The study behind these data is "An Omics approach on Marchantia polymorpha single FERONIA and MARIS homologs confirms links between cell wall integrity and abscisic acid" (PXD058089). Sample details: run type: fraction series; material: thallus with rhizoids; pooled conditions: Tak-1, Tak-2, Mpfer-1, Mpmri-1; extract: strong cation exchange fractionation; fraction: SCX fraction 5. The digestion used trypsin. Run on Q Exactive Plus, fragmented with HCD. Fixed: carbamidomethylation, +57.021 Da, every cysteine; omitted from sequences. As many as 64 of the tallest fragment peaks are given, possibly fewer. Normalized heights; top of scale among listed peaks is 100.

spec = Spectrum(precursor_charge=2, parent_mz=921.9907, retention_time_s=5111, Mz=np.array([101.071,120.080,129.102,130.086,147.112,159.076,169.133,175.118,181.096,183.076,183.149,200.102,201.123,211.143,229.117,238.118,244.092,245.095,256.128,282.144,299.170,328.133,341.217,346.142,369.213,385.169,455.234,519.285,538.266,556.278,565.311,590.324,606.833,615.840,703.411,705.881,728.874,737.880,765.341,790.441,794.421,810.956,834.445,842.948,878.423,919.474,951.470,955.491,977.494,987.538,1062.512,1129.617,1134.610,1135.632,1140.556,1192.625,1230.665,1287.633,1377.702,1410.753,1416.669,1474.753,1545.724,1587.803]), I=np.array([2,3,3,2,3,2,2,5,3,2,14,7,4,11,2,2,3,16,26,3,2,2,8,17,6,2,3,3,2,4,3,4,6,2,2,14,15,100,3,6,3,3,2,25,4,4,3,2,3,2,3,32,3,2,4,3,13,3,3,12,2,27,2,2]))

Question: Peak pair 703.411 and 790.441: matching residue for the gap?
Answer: With a residue mass of 87.032, serine (S) matches the gap of 87.030.

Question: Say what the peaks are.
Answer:
| m/z | ion |
|---|---|
| 175.118 | y1+ |
| 519.285 | y5+ |
| 590.324 | y6+ |
| 703.411 | y7+ |
| 790.441 | y8+ |
| 919.474 | y9+ |
| 1129.617 | y11+ |
| 565.311 | y11++ |
| 1230.665 | y12+ |
| 615.840 | y12++ |
| 1377.702 | y13+ |
| 1474.753 | y14+ |
| 737.880 | y14++ |
| 794.421 | y15++ |
| 842.948 | y16++ |
| 159.076 | b2+ |
| 256.128 | b3+ |
| 369.213 | b4+ |
| 1140.556 | b11+ |
| 606.833 | y12-H2O++ |
| 1410.753 | y14-CH4SO+ |
| 705.881 | y14-CH4SO++ |
| 728.874 | y14-H2O++ |
| 238.118 | b3-H2O+ |
| 341.217 | a4+ |
| 183.149 | internal PL-CO |
| 201.123 | internal SL |
| 211.143 | internal PL |
| 245.095 | internal PM(+15.99) |
| 328.133 | internal PM(+15.99)T-H2O |
| 346.142 | internal PM(+15.99)T |
| 455.234 | internal PLPM(+15.99) |
| 556.278 | internal PLPM(+15.99)T |

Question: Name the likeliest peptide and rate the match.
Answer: {"SAPLPM(+15.99)TPLESLASSAVR": "very likely"}

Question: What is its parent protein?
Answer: Pyruvate kinase (AXG93_626s1010, A0A176W228), residues 514 to 531; it is shared, with other genes numbering 2.

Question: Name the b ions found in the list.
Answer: b2, b3, b4 and b11.

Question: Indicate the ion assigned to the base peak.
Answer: m/z 737.880, ion y14++, the last 14 residues (PMTPLESLASSAVR), charge 2+.